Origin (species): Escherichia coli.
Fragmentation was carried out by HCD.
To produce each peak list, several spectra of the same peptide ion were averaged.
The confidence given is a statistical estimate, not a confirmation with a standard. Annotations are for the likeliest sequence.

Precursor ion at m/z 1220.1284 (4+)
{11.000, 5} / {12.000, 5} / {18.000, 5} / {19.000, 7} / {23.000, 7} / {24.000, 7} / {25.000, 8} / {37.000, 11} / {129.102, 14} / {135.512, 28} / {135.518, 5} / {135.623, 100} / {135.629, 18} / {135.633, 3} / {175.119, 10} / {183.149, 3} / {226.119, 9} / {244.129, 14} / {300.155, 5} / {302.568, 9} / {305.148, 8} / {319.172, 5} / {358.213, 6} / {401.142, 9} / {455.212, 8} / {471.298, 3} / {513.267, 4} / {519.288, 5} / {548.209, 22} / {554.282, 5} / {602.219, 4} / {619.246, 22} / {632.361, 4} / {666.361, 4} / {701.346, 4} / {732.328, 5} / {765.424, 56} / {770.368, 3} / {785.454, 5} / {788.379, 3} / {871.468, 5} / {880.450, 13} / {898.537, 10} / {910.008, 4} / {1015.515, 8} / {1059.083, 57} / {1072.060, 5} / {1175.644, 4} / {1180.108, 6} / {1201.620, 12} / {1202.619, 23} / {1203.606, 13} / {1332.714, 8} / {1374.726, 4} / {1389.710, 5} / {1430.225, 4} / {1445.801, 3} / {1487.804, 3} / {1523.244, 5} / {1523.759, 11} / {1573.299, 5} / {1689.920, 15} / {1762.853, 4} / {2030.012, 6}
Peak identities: {"y5": 519.288, "y6": 632.361, "y13": 1332.714, "y14": 1389.710, "y17": 1762.853, "y20": 2030.012, "y21²⁺": 1072.060, "b19²⁺": 1015.515, "b22²⁺": 1201.620, "y1-H2O": 129.102, "y8-NH3": 785.454, "b3-NH3": 358.213}
Possible sequences:
1. FVKPGVITGDDVQ[Deamidated]KVFQVAKEN[Deamidated]N[Deamidated]FALPAVNC[Carbamidomethyl]VGTDSINAVLETAAK - 25%
2. FVKPGVITGDDVQKVFQ[Deamidated]VAKEN[Deamidated]N[Deamidated]FALPAVNC[Carbamidomethyl]VGTDSINAVLETAAK - 25%
3. FVKPGVITGDDVQKVFQVAKEN[Deamidated]N[Deamidated]FALPAVN[Deamidated]C[Carbamidomethyl]VGTDSINAVLETAAK - 5%
Localization is not certain.